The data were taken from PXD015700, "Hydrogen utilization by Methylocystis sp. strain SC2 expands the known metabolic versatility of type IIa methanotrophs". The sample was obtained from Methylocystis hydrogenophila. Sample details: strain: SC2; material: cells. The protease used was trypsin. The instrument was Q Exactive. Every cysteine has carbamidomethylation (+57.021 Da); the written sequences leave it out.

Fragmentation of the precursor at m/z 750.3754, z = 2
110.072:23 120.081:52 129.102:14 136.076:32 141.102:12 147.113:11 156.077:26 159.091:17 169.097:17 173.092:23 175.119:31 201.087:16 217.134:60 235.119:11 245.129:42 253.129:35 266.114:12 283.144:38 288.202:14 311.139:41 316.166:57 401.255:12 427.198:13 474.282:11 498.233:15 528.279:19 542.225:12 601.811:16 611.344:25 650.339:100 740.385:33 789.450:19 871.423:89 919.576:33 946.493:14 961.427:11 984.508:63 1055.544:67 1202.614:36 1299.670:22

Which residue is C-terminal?
Residue: arginine (R).

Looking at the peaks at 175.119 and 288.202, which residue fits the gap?
The spacing of 113.083 matches leucine or isoleucine (L/I), whose residue mass is 113.084.

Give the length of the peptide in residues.
Residues: 12.

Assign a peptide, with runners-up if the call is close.
* EAPFAIMEHWLR - 0.99

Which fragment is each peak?
  110.072 H immonium
  120.081 F immonium
  141.102 AP-CO internal
  159.091 W immonium
  169.097 AP internal
  173.092 a(2)+
  175.119 y(1)+
  201.087 b(2)+
  217.134 PF-CO internal
  245.129 PF internal
  288.202 y(2)+
  316.166 APF internal
  427.198 b(4)-H2O+
  474.282 y(3)+
  498.233 b(5)-H2O+
  528.279 y(8)++
  601.811 y(9)++
  611.344 y(4)+
  650.339 y(10)++
  740.385 y(5)+
  871.423 y(6)+
  984.508 y(7)+
  1055.544 y(8)+
  1202.614 y(9)+
  1299.670 y(10)+

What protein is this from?
Uncharacterized protein (F7D13_10535, A0ABX6EJW5, Methylocystis rosea), residues 243 to 254 (other genes whose proteins hold it: 1).

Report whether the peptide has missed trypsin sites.
None were missed.

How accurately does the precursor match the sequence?
Taking 750.3768 as the calculated m/z, the error equals -1.9 ppm.